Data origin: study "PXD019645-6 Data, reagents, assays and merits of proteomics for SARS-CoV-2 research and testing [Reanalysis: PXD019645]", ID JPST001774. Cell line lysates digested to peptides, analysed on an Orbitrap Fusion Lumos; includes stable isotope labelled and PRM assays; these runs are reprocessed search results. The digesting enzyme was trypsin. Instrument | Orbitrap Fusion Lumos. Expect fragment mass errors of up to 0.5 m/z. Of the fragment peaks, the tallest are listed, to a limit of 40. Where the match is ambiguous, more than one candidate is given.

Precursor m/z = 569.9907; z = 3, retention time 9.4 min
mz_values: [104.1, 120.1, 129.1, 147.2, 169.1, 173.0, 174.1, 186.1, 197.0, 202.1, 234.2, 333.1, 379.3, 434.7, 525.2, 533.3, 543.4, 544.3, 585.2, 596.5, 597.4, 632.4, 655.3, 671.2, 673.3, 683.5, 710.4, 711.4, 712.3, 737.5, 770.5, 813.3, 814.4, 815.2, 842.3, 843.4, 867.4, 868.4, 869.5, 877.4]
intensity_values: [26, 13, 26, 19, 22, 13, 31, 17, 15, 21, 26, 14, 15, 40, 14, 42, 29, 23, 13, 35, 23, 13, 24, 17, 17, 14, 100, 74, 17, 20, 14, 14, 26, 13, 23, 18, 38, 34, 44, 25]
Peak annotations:
y1+ 147.2
y5+ 543.4
y7+ 770.5
y8+ 867.4
y8++ 434.7
b6+ 596.5
b7+ 710.4
a1+ or y1-H2O+ 129.1
immonium M 104.1
Likeliest peptide: RILAAANMPVQGPLEK
Reliability: secure
PTMs: none
Calculated mass: 1706.9502 Da
Precursor error: +0.1 ppm
Explained intensity: 32%
Backbone bonds with an ion: 6 of 15
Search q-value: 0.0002
Observed mass: 1706.950 Da